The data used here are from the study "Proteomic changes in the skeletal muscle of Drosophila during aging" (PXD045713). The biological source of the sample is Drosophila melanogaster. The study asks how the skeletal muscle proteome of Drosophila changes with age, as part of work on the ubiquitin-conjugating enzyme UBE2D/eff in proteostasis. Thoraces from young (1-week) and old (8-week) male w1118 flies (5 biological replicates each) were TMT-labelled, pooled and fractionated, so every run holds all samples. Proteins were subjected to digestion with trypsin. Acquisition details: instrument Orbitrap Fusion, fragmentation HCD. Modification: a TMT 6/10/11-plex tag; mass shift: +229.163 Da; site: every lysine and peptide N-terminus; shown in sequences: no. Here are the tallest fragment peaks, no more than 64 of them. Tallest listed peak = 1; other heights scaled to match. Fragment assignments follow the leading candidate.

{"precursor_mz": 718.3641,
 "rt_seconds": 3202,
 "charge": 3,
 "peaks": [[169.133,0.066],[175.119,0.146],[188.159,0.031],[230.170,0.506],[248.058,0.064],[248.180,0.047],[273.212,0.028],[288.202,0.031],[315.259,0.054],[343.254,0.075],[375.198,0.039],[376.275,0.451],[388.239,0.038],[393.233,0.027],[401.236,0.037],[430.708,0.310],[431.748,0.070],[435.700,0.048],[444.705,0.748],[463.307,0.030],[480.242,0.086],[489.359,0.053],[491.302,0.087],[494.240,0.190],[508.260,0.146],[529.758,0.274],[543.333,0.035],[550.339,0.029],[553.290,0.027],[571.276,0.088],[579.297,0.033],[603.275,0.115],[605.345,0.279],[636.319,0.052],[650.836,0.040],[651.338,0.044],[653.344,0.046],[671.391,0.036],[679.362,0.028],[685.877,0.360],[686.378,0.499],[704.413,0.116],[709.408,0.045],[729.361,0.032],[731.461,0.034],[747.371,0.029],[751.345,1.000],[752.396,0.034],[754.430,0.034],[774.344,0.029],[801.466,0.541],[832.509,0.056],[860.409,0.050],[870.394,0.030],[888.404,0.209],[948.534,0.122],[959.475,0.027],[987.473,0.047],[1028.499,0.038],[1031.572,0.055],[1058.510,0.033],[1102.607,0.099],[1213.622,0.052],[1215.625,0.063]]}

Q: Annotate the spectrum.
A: 376.275: y1; 491.302: y2; 605.345: y3; 704.413: y4; 801.466: y5; 401.236: y5²⁺; 948.534: y6; 393.233: b1; 508.260: b2; 579.297: b3; 636.319: b4; 751.345: b5; 888.404: b6; 444.705: b6²⁺; 987.473: b7; 494.240: b7²⁺; 1058.510: b8; 529.758: b8²⁺; 603.275: b9²⁺; 1031.572: y7-CH4SO; 1102.607: y8-CH4SO; 870.394: b6-H2O; 435.700: b6-H2O²⁺; 860.409: a6; 959.475: a7; 230.170: whole tag

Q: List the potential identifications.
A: {"YDAGDHVAM[+15.9949]FPVNDK": "firm, 99%"}

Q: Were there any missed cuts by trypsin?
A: Missed sites: 0.